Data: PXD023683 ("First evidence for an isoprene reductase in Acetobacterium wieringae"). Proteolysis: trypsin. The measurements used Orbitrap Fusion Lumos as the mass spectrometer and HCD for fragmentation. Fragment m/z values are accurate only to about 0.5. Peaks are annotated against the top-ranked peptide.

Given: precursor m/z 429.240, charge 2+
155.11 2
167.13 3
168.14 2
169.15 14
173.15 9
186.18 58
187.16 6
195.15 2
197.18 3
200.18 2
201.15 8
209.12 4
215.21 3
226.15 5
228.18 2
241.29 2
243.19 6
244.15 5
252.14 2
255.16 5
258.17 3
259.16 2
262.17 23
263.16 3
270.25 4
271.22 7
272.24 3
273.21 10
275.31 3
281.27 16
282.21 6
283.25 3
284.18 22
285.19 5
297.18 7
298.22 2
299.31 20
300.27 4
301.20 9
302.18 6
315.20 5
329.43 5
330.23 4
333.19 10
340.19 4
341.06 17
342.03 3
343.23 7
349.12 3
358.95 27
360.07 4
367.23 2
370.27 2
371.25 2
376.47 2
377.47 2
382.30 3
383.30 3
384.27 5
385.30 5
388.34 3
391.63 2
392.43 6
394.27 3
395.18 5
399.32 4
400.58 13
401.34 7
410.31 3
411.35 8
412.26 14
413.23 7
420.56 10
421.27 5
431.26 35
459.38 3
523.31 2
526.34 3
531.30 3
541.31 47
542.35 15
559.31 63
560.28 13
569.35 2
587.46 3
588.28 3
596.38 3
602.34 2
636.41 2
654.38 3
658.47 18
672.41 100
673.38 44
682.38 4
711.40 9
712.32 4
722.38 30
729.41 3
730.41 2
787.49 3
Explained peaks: {"y2 +DK": 262.17, "y3 +A": 333.19, "y5 +EP": 559.31, "y6 +I": 672.41, "b2 +GK": 186.18, "b3 +I": 299.31, "b6 +EPA": 596.38, "b7 +D": 711.40, "y3-H2O": 315.20, "y4-H2O": 412.26, "y6-H2O": 654.38, "b2-NH3": 169.15, "b3-H2O": 281.27, "b4-H2O": 410.31, "prec-H2O^2+": 420.56, "y5 iso1": 560.28, "y6 iso1": 673.38, "b7 iso1": 712.32}
Matches: {"GKIEPADK": 0.99}
Calculated monoisotopic mass: 856.4654 Da
Explained intensity: 45%
Bonds covered: 5 of 7
Order taken from the database: G1-K2, E4-P5